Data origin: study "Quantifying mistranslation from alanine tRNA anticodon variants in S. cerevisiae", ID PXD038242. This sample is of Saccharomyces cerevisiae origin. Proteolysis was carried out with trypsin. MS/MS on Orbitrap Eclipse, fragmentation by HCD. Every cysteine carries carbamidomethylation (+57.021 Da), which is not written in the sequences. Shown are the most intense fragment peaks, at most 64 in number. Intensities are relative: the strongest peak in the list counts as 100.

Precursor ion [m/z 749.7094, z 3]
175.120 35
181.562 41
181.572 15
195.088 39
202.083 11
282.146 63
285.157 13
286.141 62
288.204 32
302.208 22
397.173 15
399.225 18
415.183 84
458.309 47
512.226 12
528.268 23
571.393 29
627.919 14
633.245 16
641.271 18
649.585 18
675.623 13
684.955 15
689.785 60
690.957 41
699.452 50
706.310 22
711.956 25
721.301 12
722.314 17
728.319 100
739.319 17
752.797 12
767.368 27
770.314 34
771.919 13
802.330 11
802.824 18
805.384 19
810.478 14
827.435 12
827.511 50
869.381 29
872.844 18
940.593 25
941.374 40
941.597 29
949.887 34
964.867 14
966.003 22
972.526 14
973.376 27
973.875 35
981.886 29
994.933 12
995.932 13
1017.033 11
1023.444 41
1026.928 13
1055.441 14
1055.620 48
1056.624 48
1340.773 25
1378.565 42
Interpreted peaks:
mz,ion
175.120,y1
972.526,y7
771.919,y12(2+)
966.003,y15(2+)
202.083,b2
827.435,y13-NH3(2+)
Interpretation: NSDPYQLEQSLYHK[+42.0106]VVER [leaning, 65%]; or another sequence or form [doubtful, 35%]
Precursor neutral mass: 2246.106 Da